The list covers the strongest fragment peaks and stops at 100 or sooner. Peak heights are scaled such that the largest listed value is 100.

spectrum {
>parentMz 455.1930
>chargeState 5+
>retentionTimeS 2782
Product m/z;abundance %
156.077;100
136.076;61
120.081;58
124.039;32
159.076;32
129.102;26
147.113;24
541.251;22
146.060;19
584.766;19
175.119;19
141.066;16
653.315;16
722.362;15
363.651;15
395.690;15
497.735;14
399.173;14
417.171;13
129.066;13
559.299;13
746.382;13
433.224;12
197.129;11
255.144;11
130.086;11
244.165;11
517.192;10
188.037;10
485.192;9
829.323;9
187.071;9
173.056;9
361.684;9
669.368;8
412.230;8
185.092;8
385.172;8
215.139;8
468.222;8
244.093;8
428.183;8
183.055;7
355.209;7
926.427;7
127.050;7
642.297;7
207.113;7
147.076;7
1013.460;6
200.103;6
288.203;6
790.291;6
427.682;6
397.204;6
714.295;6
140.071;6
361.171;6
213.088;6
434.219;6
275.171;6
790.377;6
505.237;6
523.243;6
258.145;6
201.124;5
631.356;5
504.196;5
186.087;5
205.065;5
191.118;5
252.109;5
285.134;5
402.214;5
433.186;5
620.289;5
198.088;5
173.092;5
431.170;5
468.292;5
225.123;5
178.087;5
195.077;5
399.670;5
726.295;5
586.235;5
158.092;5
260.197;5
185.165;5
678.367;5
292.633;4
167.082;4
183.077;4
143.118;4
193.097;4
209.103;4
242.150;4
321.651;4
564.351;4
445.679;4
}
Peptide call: GM(ox)GGHGYGGAGDASSGFHGGHFVH
Reliability: very high, 99%
Mods: oxidation on M2
Chemical formula: C97H130N32O31S
Calculated mass: 2270.9300 Da
Share of listed intensity explained: 38%
From protein: Heterogeneous nuclear ribonucleoprotein H3 (HNRNPH3, P31942)
Position in protein: 175-198
Precursor neutral mass: 2270.929 Da
Order taken from the database: G1-M2, G3-G9, G11-D12, G16-F17, G19-H21
Peak assignments: 156.077 -> y1, 255.144 -> y2, 402.214 -> y3, 653.315 -> y6, 790.377 -> y7, 395.690 -> y7++, 497.735 -> y9++, 541.251 -> y10++, 361.171 -> y10+++, 584.766 -> y11++, 620.289 -> y12++, 205.065 -> b2, 790.291 -> b9, 431.170 -> b10++, 517.192 -> b12++, 141.066 -> b2-CH4SO, 198.088 -> b3-CH4SO, 726.295 -> b9-CH4SO, 186.087 -> int(GGA), 244.093 -> int(AGD), 252.109 -> int(GGH), 120.081 -> imm F, 136.076 -> imm Y

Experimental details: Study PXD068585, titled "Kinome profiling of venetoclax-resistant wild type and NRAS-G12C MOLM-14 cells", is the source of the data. organism=Homo sapiens. Sample conditions: strain: MOLM-14; material: cells; genotype: NRAS G12C; extract: multiplexed kinase inhibitor bead enrichment. Enzyme used for proteolysis: trypsin. Peptides were fragmented with HCD and the spectra were recorded on Q Exactive HF.